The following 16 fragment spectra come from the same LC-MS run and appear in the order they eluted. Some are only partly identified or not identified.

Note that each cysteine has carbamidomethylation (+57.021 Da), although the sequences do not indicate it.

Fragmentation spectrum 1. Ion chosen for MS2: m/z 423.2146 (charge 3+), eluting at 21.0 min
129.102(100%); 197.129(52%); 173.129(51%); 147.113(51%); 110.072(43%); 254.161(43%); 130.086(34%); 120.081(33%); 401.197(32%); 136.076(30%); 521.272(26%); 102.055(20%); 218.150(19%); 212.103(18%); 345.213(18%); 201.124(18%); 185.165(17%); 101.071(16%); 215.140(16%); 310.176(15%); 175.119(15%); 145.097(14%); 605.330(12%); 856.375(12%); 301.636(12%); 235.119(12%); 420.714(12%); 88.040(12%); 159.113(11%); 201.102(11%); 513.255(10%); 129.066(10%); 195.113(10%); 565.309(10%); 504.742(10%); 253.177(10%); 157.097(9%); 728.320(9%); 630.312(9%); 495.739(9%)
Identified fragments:
ion	m/z
y1 +K	147.113
y2 +A	218.150
y7²⁺	420.714
y9²⁺ +AN	513.255
y1-H2O	129.102
y1-NH3	130.086
y2-NH3	201.124
y9-NH3²⁺	504.742
a1	102.055
a2	215.140
immonium H	110.072
Best match: ELANHLNEEAK
Chance of being right: 90%
Lower-ranked matches: nothing close
Modifications: none; Elemental formula: C53H86N16O20; Calculated mass: 1266.6204 Da; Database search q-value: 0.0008; Organism: Sparus aurata

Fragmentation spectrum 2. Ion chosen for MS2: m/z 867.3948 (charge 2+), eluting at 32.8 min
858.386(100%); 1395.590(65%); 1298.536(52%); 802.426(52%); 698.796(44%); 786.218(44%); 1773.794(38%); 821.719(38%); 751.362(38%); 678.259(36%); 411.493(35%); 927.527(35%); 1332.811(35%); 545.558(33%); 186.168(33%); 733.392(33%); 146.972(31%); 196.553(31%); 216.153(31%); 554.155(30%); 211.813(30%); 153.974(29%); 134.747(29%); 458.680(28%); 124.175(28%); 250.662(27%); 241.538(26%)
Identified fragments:
ion	m/z
y7	751.362
y12	1298.536
y13 +P	1395.590
precursor-H2O²⁺	858.386
Best match: QPLPTDDDTTGTTESR
Chance of being right: 60%
Lower-ranked matches: nothing close

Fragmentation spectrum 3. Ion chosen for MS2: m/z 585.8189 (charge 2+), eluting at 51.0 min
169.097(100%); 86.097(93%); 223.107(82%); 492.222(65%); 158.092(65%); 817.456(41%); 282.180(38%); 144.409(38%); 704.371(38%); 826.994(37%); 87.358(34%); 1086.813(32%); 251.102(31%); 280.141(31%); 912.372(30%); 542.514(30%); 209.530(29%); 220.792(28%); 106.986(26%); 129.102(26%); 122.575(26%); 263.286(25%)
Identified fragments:
ion	m/z
y4	492.222
y6 +LV	704.371
y7 +L	817.456
y1-H2O	129.102
a2	158.092
int(PAL)	282.180
immonium L/I	86.097
Best match: NAPALLVACNK
Chance of being right: 90%
Lower-ranked matches: nothing close
Modifications: only the fixed ones; Elemental formula: C50H87N15O15S; Calculated mass: 1169.6227 Da; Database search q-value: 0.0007; Organism: Sparus aurata

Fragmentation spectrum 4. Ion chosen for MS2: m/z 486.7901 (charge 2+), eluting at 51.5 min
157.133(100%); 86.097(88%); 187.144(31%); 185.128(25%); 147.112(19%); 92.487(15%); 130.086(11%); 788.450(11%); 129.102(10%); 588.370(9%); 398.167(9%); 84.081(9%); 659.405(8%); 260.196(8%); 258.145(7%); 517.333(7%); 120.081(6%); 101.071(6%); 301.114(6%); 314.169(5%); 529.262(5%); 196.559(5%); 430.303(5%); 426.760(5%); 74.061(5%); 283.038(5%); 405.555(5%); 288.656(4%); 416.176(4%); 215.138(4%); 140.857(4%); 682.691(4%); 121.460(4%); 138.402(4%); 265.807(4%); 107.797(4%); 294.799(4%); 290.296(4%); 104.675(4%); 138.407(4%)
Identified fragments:
ion	m/z
y1 +K	147.112
y2 +I	260.196
y4 +GL	430.303
y5 +S	517.333
y6 +A	588.370
y7 +A	659.405
y8 +E	788.450
b2 +AI	185.128
b3 +E	314.169
y1-H2O	129.102
y1-NH3	130.086
a2	157.133
int(SGL)	258.145
immonium K-NH3	84.081
immonium L/I	86.097
Best match: AIEAASGLIK
Chance of being right: 99%
Lower-ranked matches: nothing close
Modifications: none; Elemental formula: C43H77N11O14; Calculated mass: 971.5651 Da; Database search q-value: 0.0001; Organism: Sparus aurata

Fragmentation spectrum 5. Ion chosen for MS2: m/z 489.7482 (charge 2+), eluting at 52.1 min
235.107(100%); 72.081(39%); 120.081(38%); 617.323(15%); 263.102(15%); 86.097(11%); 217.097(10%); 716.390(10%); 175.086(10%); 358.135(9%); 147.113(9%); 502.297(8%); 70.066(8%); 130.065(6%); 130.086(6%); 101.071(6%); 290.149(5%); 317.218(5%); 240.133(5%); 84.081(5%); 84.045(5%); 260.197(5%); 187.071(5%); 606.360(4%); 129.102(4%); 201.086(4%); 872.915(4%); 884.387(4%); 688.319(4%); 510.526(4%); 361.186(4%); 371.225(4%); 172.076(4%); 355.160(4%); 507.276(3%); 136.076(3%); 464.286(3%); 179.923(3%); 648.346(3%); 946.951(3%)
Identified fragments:
ion	m/z
y1 +K	147.113
y2 +L	260.197
y4 +NQ	502.297
y5 +D	617.323
y6 +V	716.390
b2 +DF	263.102
y1-H2O	129.102
y1-NH3	130.086
y3-NH3	371.225
a2	235.107
int(DNQ)	358.135
immonium V	72.081
immonium Q-NH3	84.045
immonium K-NH3	84.081
immonium L/I	86.097
immonium Q	101.071
immonium F	120.081
Best match: DFVDNQLK
Chance of being right: 99%
Lower-ranked matches: nothing close
Modifications: none; Elemental formula: C43H67N11O15; Calculated mass: 977.4818 Da; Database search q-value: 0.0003; Organism: Sparus aurata

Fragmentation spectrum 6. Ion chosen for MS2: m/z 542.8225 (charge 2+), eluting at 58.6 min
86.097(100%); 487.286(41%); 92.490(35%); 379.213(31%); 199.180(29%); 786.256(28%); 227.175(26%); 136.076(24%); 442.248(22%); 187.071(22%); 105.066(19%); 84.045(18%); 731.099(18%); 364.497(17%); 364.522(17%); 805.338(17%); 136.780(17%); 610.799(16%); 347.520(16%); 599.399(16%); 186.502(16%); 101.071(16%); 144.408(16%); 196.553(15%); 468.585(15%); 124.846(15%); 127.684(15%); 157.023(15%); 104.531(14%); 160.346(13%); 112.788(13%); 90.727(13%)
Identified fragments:
ion	m/z
y4	487.286
b2 +IL	227.175
a2	199.180
immonium E-H2O	84.045
immonium L/I	86.097
Best match: ILKNEKPDK
Chance of being right: 90%
Lower-ranked matches: nothing close
Modifications: none; Elemental formula: C48H85N13O15; Calculated mass: 1083.6288 Da; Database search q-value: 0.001; Organism: Sparus aurata

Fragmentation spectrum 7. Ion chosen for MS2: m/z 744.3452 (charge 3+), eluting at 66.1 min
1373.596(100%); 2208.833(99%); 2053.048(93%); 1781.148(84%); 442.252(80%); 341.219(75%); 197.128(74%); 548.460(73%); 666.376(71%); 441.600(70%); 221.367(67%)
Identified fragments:
ion	m/z
y11	1373.596
b3 +QLV	341.219
Best match: QLVPGSEFPLHQENSNM(ox)CK
Chance of being right: 60%
Lower-ranked matches: nothing close

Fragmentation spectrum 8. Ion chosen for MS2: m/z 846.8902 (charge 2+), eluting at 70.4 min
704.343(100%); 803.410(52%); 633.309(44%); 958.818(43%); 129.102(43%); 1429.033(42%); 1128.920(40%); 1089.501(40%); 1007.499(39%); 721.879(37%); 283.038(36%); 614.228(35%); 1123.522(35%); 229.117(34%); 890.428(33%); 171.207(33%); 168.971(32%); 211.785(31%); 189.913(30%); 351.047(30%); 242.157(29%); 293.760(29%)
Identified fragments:
ion	m/z
y5	633.309
y6 +A	704.343
y7 +V	803.410
y9 +GF	1007.499
b2 +ID	229.117
y1-H2O	129.102
Best match: IDNNNDGFVAEDELK
Chance of being right: 90%
Lower-ranked matches: nothing close
Modifications: none; Elemental formula: C71H109N19O29; Calculated mass: 1691.7639 Da; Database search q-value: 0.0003; Organism: Sparus aurata

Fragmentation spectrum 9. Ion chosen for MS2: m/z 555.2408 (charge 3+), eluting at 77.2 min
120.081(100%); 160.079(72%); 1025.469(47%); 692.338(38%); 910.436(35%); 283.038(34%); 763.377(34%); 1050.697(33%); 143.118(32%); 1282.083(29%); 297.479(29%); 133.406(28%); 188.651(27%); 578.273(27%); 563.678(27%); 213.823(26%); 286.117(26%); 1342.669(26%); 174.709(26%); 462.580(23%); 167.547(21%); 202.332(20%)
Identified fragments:
ion	m/z
y5	692.338
y6 +A	763.377
y7 +F	910.436
y8 +D	1025.469
immonium F	120.081
Best match: MTGSDFDFAEMERK
Chance of being right: 90%
Lower-ranked matches: nothing close
Modifications: none; Elemental formula: C70H106N18O25S2; Calculated mass: 1662.7018 Da; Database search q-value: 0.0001; Organism: Sparus aurata

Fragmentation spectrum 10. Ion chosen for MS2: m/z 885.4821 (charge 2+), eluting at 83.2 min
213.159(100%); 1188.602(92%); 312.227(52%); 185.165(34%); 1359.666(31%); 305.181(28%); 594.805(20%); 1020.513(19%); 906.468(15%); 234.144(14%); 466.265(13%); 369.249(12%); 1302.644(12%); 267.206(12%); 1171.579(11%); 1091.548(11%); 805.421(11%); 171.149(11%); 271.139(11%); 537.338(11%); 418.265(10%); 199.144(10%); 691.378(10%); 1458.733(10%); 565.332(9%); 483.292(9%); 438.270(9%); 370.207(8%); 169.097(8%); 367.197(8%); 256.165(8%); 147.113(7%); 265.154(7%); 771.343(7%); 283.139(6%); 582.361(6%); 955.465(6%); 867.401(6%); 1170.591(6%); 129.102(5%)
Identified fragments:
ion	m/z
y1 +K	147.113
y2 +S	234.144
y3 +A	305.181
y4 +I	418.265
y6 +CL	691.378
y7 +N	805.421
y8 +T	906.468
y9 +N	1020.513
y10 +A	1091.548
y11 +P	1188.602
y11²⁺	594.805
y12 +N	1302.644
y13 +G	1359.666
y14 +V	1458.733
b2 +VL	213.159
b3 +V	312.227
b6 +VGN	582.361
y1-H2O	129.102
y11-H2O	1170.591
y11-NH3	1171.579
b6-NH3	565.332
a2	185.165
int(PA)	169.097
int(VV-CO)	171.149
int(VV)	199.144
int(VVG)	256.165
int(VGN)	271.139
int(NPA)	283.139
int(LVVG)	369.249
int(VVGN)	370.207
Best match: VLVVGNPANTNCLIASK
Chance of being right: 99%
Lower-ranked matches: nothing close
Modifications: only the fixed ones; Elemental formula: C76H132N22O24S; Calculated mass: 1768.9506 Da; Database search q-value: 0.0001; Organism: Sparus aurata

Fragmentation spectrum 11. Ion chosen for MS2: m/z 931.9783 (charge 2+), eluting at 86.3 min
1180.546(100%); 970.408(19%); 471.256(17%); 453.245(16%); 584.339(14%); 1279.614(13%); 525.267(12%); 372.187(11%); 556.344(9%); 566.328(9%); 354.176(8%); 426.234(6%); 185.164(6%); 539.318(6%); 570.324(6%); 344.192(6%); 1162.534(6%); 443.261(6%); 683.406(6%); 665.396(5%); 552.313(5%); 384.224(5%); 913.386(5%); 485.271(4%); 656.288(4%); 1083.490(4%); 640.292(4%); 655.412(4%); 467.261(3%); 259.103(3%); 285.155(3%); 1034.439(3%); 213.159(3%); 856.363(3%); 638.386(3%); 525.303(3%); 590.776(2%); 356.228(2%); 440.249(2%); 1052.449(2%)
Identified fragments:
ion	m/z
y5	525.267
y6 +D	640.292
y8 +SE	856.363
y9 +G	913.386
y10 +G	970.408
y11 +I	1083.490
y12 +P	1180.546
y12²⁺	590.776
y13 +V	1279.614
b2 +VL	213.159
b6	471.256
b7 +L	584.339
b8 +V	683.406
y12-H2O	1162.534
b6-H2O	453.245
b7-H2O	566.328
b8-H2O	665.396
a2	185.164
a6	443.261
a7	556.344
a8	655.412
int(SGGG)	259.103
int(GGGL)	285.155
Best match: VLSGGGLVPIGGSEDTGGYK
Chance of being right: 99%
Lower-ranked matches: nothing close
Modifications: none; Elemental formula: C81H131N21O29; Calculated mass: 1861.9422 Da; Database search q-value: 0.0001; Organism: Sparus aurata

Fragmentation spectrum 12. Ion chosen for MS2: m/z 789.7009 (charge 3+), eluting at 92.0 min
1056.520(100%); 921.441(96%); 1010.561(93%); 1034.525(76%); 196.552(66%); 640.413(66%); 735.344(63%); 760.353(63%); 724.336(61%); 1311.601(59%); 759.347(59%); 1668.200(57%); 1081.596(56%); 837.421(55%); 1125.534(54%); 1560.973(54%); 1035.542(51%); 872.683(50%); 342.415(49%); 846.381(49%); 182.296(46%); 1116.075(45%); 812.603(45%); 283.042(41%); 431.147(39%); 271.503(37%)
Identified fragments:
ion	m/z
y7	759.347
y8 +S	846.381
y10 +PL	1056.520
b6	724.336
b7 +L	837.421
Best match: HGTELWLDCQAPLSPTSPDDK
Chance of being right: 90%
Lower-ranked matches: nothing close
Modifications: only the fixed ones; Elemental formula: C102H155N27O36S; Calculated mass: 2366.0849 Da; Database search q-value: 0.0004; Organism: Sparus aurata

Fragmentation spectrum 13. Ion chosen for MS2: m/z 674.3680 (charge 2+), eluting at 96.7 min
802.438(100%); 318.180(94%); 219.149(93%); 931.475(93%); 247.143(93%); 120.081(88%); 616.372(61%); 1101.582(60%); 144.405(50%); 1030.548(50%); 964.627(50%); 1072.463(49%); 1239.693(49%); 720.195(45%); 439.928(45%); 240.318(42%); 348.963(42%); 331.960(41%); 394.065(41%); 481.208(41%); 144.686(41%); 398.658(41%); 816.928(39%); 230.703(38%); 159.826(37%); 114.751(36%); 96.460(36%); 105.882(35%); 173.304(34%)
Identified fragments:
ion	m/z
y6	616.372
y8 +GE	802.438
y9 +E	931.475
y10 +V	1030.548
y11 +A	1101.582
b2 +VF	247.143
b3 +A	318.180
a2	219.149
immonium F	120.081
Best match: VFAVEGELSGIAR
Chance of being right: 90%
Lower-ranked matches: nothing close
Modifications: none; Elemental formula: C60H98N16O19; Calculated mass: 1346.7194 Da; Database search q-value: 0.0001; Organism: Sparus aurata

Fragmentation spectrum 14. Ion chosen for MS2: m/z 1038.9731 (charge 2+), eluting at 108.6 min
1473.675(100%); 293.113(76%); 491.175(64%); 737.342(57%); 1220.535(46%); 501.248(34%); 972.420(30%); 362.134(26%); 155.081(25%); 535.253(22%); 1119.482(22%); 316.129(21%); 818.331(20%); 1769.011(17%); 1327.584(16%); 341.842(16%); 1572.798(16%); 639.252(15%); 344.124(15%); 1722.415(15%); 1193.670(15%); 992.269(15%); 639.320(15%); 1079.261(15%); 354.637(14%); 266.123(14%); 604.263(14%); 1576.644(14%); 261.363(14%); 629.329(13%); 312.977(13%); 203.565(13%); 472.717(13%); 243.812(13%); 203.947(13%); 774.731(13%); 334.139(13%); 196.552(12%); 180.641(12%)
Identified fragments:
ion	m/z
y4	535.253
y8	972.420
y9 +F	1119.482
y10 +T	1220.535
y13 +PGV	1473.675
y13²⁺	737.342
b3 +(pyro)-QSY	362.134
b4 +E	491.175
b5 +L	604.263
y7-NH3	818.331
b3-H2O	344.124
a3	334.139
int(PG)	155.081
int(HQ)	266.123
int(YE)	293.113
int(PGVTFH)	639.320
Best match: (pyro)-QSYELPGVTFHQGDLCDK
Chance of being right: 90%
Lower-ranked matches: nothing close
Modifications: cyclisation to pyroglutamate on the N-terminus; Elemental formula: C91H133N23O31S; Calculated mass: 2075.9259 Da; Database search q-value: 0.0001; Organism: Sparus aurata

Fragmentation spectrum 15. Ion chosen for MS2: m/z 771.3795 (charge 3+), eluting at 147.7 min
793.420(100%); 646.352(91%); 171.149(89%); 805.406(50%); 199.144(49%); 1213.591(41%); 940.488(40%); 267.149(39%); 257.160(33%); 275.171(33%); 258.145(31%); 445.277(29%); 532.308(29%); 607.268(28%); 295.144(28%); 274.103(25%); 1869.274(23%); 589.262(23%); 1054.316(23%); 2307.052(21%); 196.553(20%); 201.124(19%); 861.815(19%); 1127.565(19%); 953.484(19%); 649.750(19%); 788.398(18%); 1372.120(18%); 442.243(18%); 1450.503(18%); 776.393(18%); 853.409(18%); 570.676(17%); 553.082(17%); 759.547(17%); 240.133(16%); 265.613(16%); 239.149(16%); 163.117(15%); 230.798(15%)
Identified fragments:
ion	m/z
y2 +QK	275.171
y4 +AV	445.277
y5 +S	532.308
y6 +N	646.352
y7 +F	793.420
y8 +F	940.488
y11 +SDA	1213.591
b2 +VV	199.144
b8	805.406
y2-H2O	257.160
y2-NH3	258.145
y7-NH3	776.393
a2	171.149
int(SL)	201.124
int(FF-CO)	267.149
int(SDA)	274.103
int(FF)	295.144
Best match: VVFSGSLDFFSDAFFNSAVQK
Chance of being right: 90%
Lower-ranked matches: nothing close
Modifications: none; Elemental formula: C109H154N24O32; Calculated mass: 2311.1161 Da; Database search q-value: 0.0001; Organism: Sparus aurata

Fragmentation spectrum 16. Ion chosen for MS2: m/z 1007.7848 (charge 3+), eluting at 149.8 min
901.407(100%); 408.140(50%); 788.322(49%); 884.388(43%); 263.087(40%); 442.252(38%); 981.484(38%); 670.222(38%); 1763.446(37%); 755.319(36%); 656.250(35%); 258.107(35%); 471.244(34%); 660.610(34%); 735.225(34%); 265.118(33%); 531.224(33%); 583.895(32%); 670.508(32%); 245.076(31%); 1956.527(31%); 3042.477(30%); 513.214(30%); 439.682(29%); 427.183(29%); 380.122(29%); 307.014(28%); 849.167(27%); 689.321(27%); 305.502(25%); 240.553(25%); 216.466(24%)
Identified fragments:
ion	m/z
y2 +DE	263.087
y5 +YED	670.222
b2 +EQ	258.107
b4 +LC	531.224
b6 +QE	788.322
b7 +I	901.407
y2-H2O	245.076
b4-H2O	513.214
b7-NH3	884.388
int(YED)	408.140
int(PVDD)	427.183
int(LIDE)	471.244
int(PVDDND)	656.250
Best match: EQLCQEIPVDDNDVLIDEILYEDDE
Chance of being right: 90%
Lower-ranked matches: nothing close
Modifications: only the fixed ones; Elemental formula: C128H197N29O53S; Calculated mass: 3020.3332 Da; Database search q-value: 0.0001; Organism: Sparus aurata

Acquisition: In terms of species, the sample is from Sparus aurata. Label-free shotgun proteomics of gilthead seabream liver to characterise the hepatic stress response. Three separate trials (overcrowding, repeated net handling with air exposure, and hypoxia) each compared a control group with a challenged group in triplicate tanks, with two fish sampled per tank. Digestion: trypsin. Tandem mass spectra were obtained on Q Exactive.